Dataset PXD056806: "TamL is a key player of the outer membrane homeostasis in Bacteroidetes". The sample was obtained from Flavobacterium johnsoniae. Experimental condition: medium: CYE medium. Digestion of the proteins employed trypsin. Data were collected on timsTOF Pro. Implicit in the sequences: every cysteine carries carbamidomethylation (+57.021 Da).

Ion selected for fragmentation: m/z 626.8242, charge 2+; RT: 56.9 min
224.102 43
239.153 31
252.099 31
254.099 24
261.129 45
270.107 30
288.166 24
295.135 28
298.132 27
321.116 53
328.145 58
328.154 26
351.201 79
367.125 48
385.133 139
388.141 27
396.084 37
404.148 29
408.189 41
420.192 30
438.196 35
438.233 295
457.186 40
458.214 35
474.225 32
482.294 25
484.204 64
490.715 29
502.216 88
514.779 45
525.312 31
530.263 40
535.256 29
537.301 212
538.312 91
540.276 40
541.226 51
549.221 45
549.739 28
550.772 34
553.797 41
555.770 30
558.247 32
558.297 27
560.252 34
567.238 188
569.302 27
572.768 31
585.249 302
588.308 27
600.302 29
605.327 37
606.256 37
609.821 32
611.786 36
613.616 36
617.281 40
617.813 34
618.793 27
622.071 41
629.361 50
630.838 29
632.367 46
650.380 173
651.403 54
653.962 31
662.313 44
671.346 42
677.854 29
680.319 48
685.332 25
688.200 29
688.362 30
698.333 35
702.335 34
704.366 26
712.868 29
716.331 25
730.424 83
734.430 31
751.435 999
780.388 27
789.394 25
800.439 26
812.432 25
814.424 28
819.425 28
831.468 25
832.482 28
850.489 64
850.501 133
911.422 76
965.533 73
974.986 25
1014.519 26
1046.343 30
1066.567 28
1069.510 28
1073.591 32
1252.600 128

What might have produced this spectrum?
#1 EGTDVTIVSFGK 99%

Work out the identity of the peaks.
b(3)-18 (270.107) | y(3) (351.201) | b(4)-18 (385.133) | y(4) (438.233) | b(5)-18 (484.204) | b(5) (502.216) | y(5) (537.301) | y(11)-17^2 (553.797) | b(6)-18 (585.249) | prec-18^2 (617.813) | y(6)-18 (632.367) | y(6) (650.380) | b(7)-18 (698.333) | y(7) (751.435) | y(8)-18 (832.482) | y(8) (850.501) | y(9) (965.533) | y(10) (1066.567)

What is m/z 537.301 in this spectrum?
m/z 537.301 = y(5); the last 5 residues (VSFGK), charge 1+.